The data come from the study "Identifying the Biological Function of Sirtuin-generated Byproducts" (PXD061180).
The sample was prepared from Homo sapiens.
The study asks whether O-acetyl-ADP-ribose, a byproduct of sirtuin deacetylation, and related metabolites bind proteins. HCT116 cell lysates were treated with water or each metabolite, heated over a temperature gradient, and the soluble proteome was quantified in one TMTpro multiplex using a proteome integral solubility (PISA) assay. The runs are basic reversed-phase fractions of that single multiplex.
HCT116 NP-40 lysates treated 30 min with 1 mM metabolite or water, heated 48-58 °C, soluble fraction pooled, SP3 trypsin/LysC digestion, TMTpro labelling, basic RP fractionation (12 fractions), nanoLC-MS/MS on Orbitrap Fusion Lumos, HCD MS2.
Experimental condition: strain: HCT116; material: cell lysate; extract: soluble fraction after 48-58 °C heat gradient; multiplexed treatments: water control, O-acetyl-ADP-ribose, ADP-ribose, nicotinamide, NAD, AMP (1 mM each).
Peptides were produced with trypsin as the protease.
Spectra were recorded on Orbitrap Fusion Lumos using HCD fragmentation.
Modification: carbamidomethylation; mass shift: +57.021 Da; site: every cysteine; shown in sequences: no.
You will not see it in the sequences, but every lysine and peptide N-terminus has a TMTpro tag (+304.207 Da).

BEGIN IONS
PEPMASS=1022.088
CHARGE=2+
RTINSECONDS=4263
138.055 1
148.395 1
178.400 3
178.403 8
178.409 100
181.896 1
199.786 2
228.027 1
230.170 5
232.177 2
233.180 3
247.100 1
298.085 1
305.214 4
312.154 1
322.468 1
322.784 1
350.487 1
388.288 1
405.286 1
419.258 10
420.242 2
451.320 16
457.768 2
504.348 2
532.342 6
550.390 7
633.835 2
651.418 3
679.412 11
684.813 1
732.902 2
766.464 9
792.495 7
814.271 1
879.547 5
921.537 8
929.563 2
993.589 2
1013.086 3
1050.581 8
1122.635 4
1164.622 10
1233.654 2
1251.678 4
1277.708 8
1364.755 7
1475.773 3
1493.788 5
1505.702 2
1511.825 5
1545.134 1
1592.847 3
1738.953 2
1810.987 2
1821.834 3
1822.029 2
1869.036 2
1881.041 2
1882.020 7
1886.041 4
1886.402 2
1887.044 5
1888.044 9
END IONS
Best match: NLFLEENISEVK
ID confidence: 99%
Modified residues: only the fixed ones
Calculated mass: 2042.1545 Da
Matched intensity: 42%
Bond coverage: 10 of 11
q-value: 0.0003
Source protein: Pannexin-1 (PANX1, Q96RD7)
Position in protein: 332-343
Taxon: Homo sapiens
Fragment annotation:
m/z 305.214: tag ion
m/z 419.258: b1
m/z 451.320: y1
m/z 504.348: a2
m/z 532.342: b2
m/z 550.390: y2
m/z 651.418: a3
m/z 679.412: b3
m/z 766.464: y4
m/z 792.495: b4
m/z 879.547: y5
m/z 921.537: b5
m/z 993.589: y6
m/z 1013.086: prec-H2O++
m/z 1050.581: b6
m/z 1122.635: y7
m/z 1164.622: b7
m/z 1251.678: y8
m/z 1277.708: b8
m/z 1475.773: b10-H2O
m/z 1493.788: b10
m/z 1511.825: y10
m/z 1592.847: b11